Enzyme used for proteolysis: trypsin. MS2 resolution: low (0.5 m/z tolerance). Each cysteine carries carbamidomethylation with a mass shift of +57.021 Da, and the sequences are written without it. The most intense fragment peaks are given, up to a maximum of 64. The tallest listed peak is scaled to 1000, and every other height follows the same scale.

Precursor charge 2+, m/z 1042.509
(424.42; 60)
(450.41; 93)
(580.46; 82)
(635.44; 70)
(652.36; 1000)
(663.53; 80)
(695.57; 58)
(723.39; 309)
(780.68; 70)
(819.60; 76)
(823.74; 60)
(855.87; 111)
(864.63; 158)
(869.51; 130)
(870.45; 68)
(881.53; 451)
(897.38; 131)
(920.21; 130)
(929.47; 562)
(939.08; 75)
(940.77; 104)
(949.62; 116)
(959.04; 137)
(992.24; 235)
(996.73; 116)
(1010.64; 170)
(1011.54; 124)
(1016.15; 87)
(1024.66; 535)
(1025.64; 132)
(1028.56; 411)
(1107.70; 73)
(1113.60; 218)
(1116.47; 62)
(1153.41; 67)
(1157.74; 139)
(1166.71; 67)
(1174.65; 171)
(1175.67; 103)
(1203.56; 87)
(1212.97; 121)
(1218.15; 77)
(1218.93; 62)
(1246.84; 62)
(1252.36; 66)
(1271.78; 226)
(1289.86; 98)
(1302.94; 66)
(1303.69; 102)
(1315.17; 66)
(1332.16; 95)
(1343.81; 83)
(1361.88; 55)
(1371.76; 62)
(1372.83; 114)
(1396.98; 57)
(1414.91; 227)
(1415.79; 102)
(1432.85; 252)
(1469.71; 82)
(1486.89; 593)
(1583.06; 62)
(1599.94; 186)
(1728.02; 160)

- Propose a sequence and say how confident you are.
  SVGIQINTNEFGTAPMYNK
Certainty: confident

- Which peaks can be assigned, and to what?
  424.42 = y3 | 580.46 = b6-H2O | 635.44 = y5-NH3 | 652.36 = y5 | 695.57 = b7-NH3 | 723.39 = y6 | 864.63 = y15^2 or y8-NH3 | 881.53 = y8 | 940.77 = y17-H2O^2 | 949.62 = y17^2 | 1010.64 = y9-H2O | 1011.54 = y9-H2O isotope | 1028.56 = y9 | 1157.74 = y10 | 1203.56 = b11 | 1271.78 = y11 | 1343.81 = b13-H2O | 1361.88 = b13 | 1372.83 = y12 | 1414.91 = b14-H2O | 1432.85 = b14 | 1469.71 = y13-NH3 | 1486.89 = y13 | 1583.06 = y14-NH3 | 1599.94 = y14 | 1728.02 = y15